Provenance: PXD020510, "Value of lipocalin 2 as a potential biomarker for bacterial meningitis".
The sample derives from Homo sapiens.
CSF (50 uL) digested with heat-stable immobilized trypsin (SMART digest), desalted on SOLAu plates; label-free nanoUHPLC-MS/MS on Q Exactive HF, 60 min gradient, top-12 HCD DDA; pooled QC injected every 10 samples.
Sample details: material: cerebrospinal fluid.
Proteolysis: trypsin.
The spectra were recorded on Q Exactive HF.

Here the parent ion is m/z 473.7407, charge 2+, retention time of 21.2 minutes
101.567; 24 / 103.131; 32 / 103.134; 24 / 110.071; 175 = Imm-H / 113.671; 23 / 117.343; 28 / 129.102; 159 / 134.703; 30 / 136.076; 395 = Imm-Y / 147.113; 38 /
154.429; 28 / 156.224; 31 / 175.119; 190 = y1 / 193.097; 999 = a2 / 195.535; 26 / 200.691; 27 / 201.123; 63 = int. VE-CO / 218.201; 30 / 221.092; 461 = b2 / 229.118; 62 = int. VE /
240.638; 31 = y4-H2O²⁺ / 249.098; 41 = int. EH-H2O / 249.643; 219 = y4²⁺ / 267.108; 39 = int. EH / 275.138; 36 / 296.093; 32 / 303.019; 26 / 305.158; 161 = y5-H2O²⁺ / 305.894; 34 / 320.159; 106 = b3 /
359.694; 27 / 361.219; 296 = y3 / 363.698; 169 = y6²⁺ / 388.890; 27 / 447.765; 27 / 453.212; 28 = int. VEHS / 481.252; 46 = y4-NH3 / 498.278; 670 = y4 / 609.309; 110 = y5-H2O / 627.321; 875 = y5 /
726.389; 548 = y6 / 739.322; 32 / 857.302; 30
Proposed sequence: GYVEHSVR (0.99)
Mods: none | Molecular formula: C41H63N13O13 | Calculated mass: 945.4668 Da | Mass error: +0.0 ppm | Backbone bonds with an ion: 5 of 7 | From protein: Haptoglobin (HP, P00738) | Organism: Homo sapiens | Peptide ends: one end was not made by the enzyme | Order not fixed by the main ion series: G1-Y2, S6-V7